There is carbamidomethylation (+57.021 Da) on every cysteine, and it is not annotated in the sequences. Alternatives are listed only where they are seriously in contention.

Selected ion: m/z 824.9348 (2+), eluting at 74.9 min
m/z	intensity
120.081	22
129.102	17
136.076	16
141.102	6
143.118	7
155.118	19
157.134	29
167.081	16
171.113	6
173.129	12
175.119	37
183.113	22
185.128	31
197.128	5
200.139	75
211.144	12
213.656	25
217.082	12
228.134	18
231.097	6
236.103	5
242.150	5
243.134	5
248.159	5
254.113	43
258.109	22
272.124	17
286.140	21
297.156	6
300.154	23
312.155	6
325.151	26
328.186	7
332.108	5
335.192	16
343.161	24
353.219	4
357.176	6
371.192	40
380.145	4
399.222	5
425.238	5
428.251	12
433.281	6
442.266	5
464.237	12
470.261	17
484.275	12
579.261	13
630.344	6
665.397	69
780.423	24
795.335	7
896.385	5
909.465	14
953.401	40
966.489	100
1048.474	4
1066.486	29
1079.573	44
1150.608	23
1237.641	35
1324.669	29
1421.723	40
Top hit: NLPSSALGEDTYLIR
Estimated probability: 0.90
Calculated mass: 1647.8468 Da
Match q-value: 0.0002
Source protein: Phosphoribosylformylglycinamidine synthase (ADE6, P38972)
Position in protein: 88-102
Cleavage: one end was not made by the enzyme
Fragment assignments:
136.076 → immonium Y
143.118 → int LG-CO
157.134 → int AL-CO
171.113 → int LG
175.119 → y1
185.128 → int AL
200.139 → a2
211.144 → int LP
217.082 → int DT
228.134 → b2
242.150 → int ALG
254.113 → int PSS-H2O
272.124 → int PSS
300.154 → int LGE
343.161 → int PSSA
371.192 → int ALGE
380.145 → int DTY
665.397 → y5
780.423 → y6
909.465 → y7
966.489 → y8
1079.573 → y9
1150.608 → y10
1237.641 → y11
1324.669 → y12
1421.723 → y13

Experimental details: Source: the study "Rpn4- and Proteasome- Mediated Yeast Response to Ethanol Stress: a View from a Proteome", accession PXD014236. Organism(s): Saccharomyces cerevisiae. Recorded for this sample: medium: YPD. The digest was prepared with trypsin. These spectra were measured on Q Exactive HF.